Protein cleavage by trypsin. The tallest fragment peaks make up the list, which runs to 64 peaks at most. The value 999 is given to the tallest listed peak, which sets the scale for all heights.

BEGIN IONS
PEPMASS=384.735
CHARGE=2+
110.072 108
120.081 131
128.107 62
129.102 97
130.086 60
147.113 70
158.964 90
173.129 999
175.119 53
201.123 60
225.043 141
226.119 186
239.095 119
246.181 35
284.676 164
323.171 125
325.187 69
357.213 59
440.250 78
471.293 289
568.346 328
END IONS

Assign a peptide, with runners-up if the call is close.
SLPPQVK [0.95]

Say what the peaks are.
mz,ion
173.13,a2+
568.35,y5+
471.29,y4+
226.12,internal-PQ
284.68,y5++
323.17,internal-PPQ
129.10,y1-H2O+
147.11,y1+
325.19,internal-PQV
201.12,b2+
130.09,y1-NH3+
357.21,y3-NH3+
246.18,y2+

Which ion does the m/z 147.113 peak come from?
Peak at m/z 147.113, assigned y1+: the last residue (K), charge 1+.

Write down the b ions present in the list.
b2.